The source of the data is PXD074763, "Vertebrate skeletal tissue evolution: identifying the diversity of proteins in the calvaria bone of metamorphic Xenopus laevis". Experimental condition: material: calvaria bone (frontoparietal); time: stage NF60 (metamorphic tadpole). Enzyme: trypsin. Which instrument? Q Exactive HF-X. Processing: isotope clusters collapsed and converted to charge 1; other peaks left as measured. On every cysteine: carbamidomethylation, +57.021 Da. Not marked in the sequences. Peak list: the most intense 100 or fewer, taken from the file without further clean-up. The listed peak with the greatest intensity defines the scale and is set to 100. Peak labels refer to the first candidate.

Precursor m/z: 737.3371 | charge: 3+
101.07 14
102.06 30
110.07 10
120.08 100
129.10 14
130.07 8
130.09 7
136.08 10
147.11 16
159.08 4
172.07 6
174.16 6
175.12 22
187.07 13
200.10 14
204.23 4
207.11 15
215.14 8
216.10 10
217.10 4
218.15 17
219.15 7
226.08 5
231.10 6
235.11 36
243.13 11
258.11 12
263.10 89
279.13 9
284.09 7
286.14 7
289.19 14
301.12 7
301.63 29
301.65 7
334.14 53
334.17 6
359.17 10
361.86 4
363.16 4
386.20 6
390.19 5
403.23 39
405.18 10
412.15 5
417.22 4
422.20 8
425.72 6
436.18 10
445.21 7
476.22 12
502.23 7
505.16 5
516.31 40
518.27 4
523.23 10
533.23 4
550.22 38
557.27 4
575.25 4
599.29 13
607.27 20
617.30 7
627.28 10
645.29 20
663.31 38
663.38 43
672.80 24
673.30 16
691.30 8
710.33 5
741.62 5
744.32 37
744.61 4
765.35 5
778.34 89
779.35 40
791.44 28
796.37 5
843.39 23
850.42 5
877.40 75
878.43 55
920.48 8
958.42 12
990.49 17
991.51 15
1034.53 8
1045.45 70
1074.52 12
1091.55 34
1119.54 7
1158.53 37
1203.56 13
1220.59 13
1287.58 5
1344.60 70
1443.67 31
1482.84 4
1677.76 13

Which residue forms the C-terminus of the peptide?
The residue is arginine (R).

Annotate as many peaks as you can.
175.12 y1 +R; 476.22 y3 +WD; 607.27 y4 +M; 744.32 y5 +H; 843.39 y6 +V; 422.20 y6++; 958.42 y7 +D; 1045.45 y8 +S; 523.23 y8++; 1158.53 y9 +I; 1287.58 y10 +E; 1344.60 y11 +G; 672.80 y11++; 1443.67 y12 +V; 1677.76 y14 +SF; 263.10 b2 +FD; 334.14 b3 +A; 405.18 b4 +A; 533.23 b5 +Q; 235.11 a2; 258.11 internal DAA; 286.14 internal VGE; 334.17 internal SFV; 363.16 internal QSF; 101.07 immonium Q; 102.06 immonium E; 110.07 immonium H; 120.08 immonium F

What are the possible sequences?
  FDAAQSFVGEISDVHMWDR [0.99]

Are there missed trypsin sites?
Zero.

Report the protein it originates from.
Pentraxin family member (LOC108699321, A0A1L8FBB8), residues 163 to 181; the same sequence is also encoded elsewhere (other genes: 2).

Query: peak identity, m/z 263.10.
m/z 263.10 is assigned as b2, that is, the first 2 residues (FD), charge 1+.

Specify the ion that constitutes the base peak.
mz=120.08; ion=immonium F; description=the immonium ion of phenylalanine